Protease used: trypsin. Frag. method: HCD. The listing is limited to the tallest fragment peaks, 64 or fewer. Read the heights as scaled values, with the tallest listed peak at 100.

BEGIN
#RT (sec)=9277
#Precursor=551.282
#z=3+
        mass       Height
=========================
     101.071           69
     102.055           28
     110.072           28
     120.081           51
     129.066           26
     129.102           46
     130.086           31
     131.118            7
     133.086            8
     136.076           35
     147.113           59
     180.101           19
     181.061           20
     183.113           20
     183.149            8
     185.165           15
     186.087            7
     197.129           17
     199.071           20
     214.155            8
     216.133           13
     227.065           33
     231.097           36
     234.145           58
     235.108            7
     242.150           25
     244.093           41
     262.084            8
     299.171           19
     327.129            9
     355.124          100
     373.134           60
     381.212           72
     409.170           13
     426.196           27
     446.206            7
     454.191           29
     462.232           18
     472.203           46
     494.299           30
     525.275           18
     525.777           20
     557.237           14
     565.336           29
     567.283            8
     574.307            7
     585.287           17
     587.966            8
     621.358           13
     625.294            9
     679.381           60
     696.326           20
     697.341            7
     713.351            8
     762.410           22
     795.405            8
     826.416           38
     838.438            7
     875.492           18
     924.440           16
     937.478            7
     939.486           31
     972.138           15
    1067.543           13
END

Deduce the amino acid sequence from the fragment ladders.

The 3+ precursor ion, m/z 551.282, has neutral mass 1650.824 Da.

The y-ion series, read from the C-terminus, with a start of 19.018 (water plus a proton):
y1 147.113: +128.095 = K
y2 234.145: +87.032 = S
y3 381.212: +147.067 = F
y4 494.299: +113.087 = L/I
y5 565.336: +71.037 = A
y6 679.381: +114.045 = N
y8 939.486: +260.105 = a gap (could be L/I + M(+15.99), or P + Y, in either order)
y9 1067.543: +128.057 = Q
Subtracting the last y ion from MH+: 584.29 = an open gap

We read the b series from the N-terminus, starting from a proton (1.007):
b ion 373.134: +372.127 = an open gap
b ion 472.203: +99.069 = V
b ion 585.287: +113.084 = L/I
b ion 713.351: +128.064 = Q
b ion 826.416: +113.065 = L/I

The complement of y 679.381 lies 147.04 from b 826.416: M(+15.99)

That gives [372.127]VLQLM[+15.9949]NALFSK; these steps do not settle the rest. L stands for leucine or isoleucine, which have the same mass.

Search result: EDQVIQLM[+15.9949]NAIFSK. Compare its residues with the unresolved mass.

EDQ weighs 372.128, for the gap of 372.127.
The whole peptide comes to 1650.829 Da, against 1650.824 measured.

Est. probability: 99%
Peak annotations: {"355.124": "b3-18", "381.212": "y3", "101.071": "imm(Q)", "373.134": "b3", "679.381": "y6", "147.113": "y1", "234.145": "y2", "120.081": "imm(F)", "472.203": "b4", "129.102": "y1-18", "244.093": "internal DQ", "826.416": "b7", "227.065": "b2-18", "130.086": "y1-17", "939.486": "y8", "494.299": "y4", "454.191": "b4-18", "565.336": "y5", "102.055": "a1", "242.150": "internal IQ", "762.410": "y7-64", "525.777": "y9-17^2+", "696.326": "b6-17", "299.171": "internal NAI", "525.275": "y9-18^2+", "875.492": "y8-64", "585.287": "b5", "216.133": "y2-18", "1067.543": "y9", "262.084": "internal M[+15.9949]N", "567.283": "b5-18", "713.351": "b6", "214.155": "internal IQ-28", "235.108": "internal FS", "186.087": "internal NA", "446.206": "internal LM[+15.9949]NA"}